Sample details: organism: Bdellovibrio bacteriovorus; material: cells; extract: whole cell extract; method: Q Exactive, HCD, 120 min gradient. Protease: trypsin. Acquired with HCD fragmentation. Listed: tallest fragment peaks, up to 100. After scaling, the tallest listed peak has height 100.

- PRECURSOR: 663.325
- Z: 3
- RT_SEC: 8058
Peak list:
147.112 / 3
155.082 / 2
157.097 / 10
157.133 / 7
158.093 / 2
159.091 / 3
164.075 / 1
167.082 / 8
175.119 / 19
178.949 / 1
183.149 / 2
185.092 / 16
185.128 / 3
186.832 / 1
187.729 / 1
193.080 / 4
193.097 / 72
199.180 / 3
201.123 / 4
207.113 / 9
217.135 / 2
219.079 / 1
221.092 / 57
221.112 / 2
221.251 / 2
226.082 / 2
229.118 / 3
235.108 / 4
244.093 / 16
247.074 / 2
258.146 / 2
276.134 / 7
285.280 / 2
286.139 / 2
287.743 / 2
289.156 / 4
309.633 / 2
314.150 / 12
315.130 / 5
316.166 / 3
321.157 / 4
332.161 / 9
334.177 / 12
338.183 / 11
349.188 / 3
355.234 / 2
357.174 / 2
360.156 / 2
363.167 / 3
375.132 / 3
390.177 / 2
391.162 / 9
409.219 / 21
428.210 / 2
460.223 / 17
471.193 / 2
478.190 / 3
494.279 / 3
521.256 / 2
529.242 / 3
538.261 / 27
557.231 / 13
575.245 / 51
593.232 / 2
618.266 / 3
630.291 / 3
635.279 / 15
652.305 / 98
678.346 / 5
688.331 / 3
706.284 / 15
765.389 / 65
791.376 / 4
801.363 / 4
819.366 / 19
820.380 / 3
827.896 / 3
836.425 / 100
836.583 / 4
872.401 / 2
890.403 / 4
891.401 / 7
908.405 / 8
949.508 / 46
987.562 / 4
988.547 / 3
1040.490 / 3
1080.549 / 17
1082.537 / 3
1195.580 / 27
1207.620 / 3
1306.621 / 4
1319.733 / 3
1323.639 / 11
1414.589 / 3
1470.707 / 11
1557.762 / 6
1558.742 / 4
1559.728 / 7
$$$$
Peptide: GYLPSFQDMLAINEAYR, probability 0.99
Matched intensity: 81%
From protein: Uncharacterized protein (B9G79_04000, A0A1Z3N5P7)
Location: 453-469
Species: Bdellovibrio bacteriovorus
Observed mass: 1986.953 Da
Residues whose order the peaks leave open: G1-Y2, P4-S5
Peak assignments:
175.119,y1 +R
338.183,y2 +Y
409.219,y3 +A
538.261,y4 +E
652.305,y5 +N
765.389,y6 +I
836.425,y7 +A
949.508,y8 +L
1080.549,y9 +M
1195.580,y10 +D
1323.639,y11 +Q
1470.707,y12 +F
827.896,y14^2 +PS
221.092,b2 +GY
334.177,b3 +L
908.405,b8
158.093,y1-NH3
321.157,y2-NH3
635.279,y5-NH3
1306.621,y11-NH3
316.166,b3-H2O
890.403,b8-H2O
193.097,a2
157.097,internal PS-CO
157.133,internal LA-CO
167.082,internal PS-H2O
185.092,internal PS
185.128,internal LA
207.113,internal SF-CO
219.079,internal DM-CO
235.108,internal SF
244.093,internal QD
247.074,internal DM
276.134,internal FQ
314.150,internal PSF-H2O
315.130,internal NEA
332.161,internal PSF
357.174,internal INE
360.156,internal DML
363.167,internal SFQ
375.132,internal QDM
391.162,internal FQD
478.190,internal SFQD
575.245,internal PSFQD
706.284,internal PSFQDM